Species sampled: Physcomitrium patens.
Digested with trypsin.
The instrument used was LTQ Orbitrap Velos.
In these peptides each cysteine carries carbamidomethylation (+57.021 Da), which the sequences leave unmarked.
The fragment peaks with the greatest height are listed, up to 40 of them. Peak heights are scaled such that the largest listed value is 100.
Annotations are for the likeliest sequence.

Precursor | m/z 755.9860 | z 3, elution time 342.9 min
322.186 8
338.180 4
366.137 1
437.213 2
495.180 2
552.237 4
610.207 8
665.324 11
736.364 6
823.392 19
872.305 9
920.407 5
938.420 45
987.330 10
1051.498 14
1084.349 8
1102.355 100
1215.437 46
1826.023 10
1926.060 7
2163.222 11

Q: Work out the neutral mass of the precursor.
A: First m/z − 1.00728, then × 3: 2264.936 Da.

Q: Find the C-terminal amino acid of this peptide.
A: Arginine, i.e. R.

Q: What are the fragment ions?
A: 322.186 = y2, 437.213 = y3, 552.237 = y4, 665.324 = y5, 736.364 = y6, 823.392 = y7, 938.420 = y8, 1051.498 = y9, 366.137 = b3, 495.180 = b4, 610.207 = b5, 872.305 = b7, 987.330 = b8, 1102.355 = b9, 1215.437 = b10, 920.407 = y8-H2O, 1084.349 = b9-H2O

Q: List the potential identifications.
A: {"(+42.01)-ADHEDFDDDLLDSALDDFR": "99%"}

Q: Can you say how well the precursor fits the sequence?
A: The calculated value is m/z 755.9855, and the resulting error is +0.7 ppm.

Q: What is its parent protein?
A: Uncharacterized protein (LOC112294162, A0A2K1L1U9), residues 2 to 20.

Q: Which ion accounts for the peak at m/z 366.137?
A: m/z: 366.137 | Ion: b3 | Description: the first 3 residues (ADH), charge 1+